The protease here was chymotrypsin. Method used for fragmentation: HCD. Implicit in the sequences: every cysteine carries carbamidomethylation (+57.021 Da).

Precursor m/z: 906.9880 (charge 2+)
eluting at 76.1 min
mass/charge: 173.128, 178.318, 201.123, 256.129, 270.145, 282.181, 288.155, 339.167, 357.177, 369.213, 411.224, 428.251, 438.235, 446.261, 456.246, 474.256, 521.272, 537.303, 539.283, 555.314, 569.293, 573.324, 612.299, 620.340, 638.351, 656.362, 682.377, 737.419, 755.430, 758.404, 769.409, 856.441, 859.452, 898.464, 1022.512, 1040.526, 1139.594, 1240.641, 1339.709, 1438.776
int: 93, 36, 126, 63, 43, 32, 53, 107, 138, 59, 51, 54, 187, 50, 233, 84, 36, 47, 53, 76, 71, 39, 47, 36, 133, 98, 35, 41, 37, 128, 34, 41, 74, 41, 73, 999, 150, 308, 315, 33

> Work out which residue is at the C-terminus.
Tyrosine, i.e. Y.

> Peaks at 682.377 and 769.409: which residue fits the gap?
The observed gap, 87.032, agrees with the residue mass of serine (S), 87.032.

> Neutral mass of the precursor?
By the relation M = (m/z − 1.00728) × 2, M is 1811.961 Da.

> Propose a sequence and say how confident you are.
1) SLSSVVTVPSSSLGTKTY (very strong)

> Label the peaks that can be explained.
- y10, 1040.526
- y13, 1339.709
- y12, 1240.641
- b5-H2O, 456.246
- y11, 1139.594
- b4-H2O, 357.177
- b2, 201.123
- b7-H2O, 656.362
- a2, 173.128
- b5, 474.256
- b6-H2O, 555.314
- y10-H2O, 1022.512
- y5, 569.293
- b3, 288.155
- y3, 411.224
- a5, 446.261
- b3-H2O, 270.145
- p-NH3++, 898.464
- y8, 856.441
- b6, 573.324
- b8-H2O, 755.430
- y6, 682.377
- y7, 769.409
- y14, 1438.776

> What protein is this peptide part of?
Immunoglobulin heavy constant gamma 4 (IGHG4, P01861), residues 64 to 81.